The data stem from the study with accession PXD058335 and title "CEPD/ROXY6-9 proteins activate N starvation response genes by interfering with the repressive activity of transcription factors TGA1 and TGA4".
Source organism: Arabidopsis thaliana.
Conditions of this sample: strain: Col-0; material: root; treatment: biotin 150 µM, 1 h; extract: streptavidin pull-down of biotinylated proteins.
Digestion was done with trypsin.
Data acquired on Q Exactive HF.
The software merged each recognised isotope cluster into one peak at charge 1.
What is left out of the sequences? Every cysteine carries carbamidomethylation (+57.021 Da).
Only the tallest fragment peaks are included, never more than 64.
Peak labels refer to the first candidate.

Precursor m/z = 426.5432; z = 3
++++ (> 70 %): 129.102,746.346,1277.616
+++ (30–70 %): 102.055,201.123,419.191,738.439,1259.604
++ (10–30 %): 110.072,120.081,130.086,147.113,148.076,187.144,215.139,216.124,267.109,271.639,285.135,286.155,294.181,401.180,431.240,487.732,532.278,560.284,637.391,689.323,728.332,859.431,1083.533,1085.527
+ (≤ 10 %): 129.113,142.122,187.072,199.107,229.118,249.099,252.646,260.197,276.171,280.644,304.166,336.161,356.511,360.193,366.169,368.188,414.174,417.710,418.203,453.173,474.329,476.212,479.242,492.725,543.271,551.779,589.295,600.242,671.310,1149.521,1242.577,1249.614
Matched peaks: 147.113 -> y1 | 294.181 -> y2 | 431.240 -> y3 | 216.124 -> y3^2+ | 560.284 -> y4 | 280.644 -> y4^2+ | 689.323 -> y5 | 746.346 -> y6 | 859.431 -> y7 | 487.732 -> y8^2+ | 551.779 -> y9^2+ | 368.188 -> y9^3+ | 304.166 -> b2 | 419.191 -> b3 | 532.278 -> b4 | 589.295 -> b5 | 492.725 -> b8^2+ | 129.102 -> y1-H2O | 130.086 -> y1-NH3 | 271.639 -> y4-H2O^2+ | 671.310 -> y5-H2O | 336.161 -> y5-H2O^2+ | 728.332 -> y6-H2O | 1085.527 -> y9-NH3 | 543.271 -> y9-NH3^2+ | 286.155 -> b2-H2O | 401.180 -> b3-H2O | 148.076 -> a1 | 276.171 -> a2 | 1277.616 -> p | 187.072 -> internal GE | 201.123 -> internal DL-CO | 229.118 -> internal DL | 249.099 -> internal EH-H2O | 267.109 -> internal EH | 285.135 -> internal HF | 414.174 -> internal EHF | 453.173 -> internal GEEH | 102.055 -> immonium E | 110.072 -> immonium H | 120.081 -> immonium F
Assignment: [Formyl]-FKDLGEEHFK (confidence 90%)
PTMs: formylation on the N-terminus | Calculated mass: 1276.6088 Da | Mass error: -0.8 ppm | Intensity explained: 79% | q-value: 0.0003 | Source protein: Albumin (ALB, P02769) | Position in protein: 35-44 | Stretches of unproven order: none